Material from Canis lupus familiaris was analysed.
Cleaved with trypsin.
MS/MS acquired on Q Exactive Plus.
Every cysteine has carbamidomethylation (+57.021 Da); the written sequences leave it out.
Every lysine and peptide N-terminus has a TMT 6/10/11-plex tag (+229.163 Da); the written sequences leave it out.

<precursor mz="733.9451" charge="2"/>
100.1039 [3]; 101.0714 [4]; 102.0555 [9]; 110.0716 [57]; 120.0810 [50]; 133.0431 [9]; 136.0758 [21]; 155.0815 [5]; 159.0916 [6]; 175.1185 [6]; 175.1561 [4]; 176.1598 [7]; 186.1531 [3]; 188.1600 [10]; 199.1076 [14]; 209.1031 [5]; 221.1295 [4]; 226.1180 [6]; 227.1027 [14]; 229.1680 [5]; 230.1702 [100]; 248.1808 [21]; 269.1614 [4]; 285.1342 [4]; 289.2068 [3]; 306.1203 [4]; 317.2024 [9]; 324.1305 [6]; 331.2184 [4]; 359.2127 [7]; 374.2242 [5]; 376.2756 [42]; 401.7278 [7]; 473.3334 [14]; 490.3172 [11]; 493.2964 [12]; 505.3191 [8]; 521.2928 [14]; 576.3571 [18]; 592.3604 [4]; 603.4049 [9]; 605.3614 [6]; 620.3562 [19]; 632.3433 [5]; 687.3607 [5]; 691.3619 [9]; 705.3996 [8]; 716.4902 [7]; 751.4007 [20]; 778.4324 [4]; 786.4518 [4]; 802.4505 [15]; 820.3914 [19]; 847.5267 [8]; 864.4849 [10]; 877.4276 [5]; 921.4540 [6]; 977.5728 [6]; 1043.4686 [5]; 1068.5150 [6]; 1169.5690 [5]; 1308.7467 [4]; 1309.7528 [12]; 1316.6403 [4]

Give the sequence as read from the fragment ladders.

Precursor m/z = 733.9451, charge = 2+, neutral mass = 1465.876 Da.

The y series is read from the C-terminus and starts from water plus a proton (19.018):
y1 376.2756: +357.2578 = K(+229.16)
y2 490.3172: +114.0416 = N
y3 603.4049: +113.0877 = L/I
y4 716.4902: +113.0853 = L/I
y5 847.5267: +131.0365 = M
The last y ion falls 619.36 short of MH+, which corresponds to a gap (residues unknown)

Stepping through the b ions from the N-terminus, beginning from a proton (1.007):
b1 317.2024: +316.1951 = S with the terminal +229.16
b2 374.2242: +57.0218 = G
b3 521.2928: +147.0686 = F
b4 620.3562: +99.0634 = V
b5 751.4007: +131.0445 = M
b6 864.4849: +113.0842 = L/I
b7 977.5728: +113.0879 = L/I
Whole peptide (MH+, less water) minus the last b ion: 471.30 = a mass that would fit K(+229.16) + N

Record: peptide SGFVMLLNK, matched; mass 1465.873 Da, calculated. Note that the steps do not separate L from I.

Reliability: almost certain, 99%
Assignments: imm(F) 120.0810; tag ion 230.1702; a1 289.2068; b1 317.2024; b2 374.2242; y1 376.2756; y2 490.3172; a3 493.2964; b3 521.2928; y3 603.4049; b4 620.3562; y4 716.4902; b5 751.4007; y5 847.5267; b6 864.4849; b7 977.5728
Probably co-isolated: EFNAETFTFHADLCTLPEAEK, 4+, precursor 732.87. Ions: y2 505.3191; y3 576.3571; b4 691.3619; y4 705.3996; y5 802.4505; b6 921.4540; b7 1068.5150; b8 1169.5690; b9 1316.6403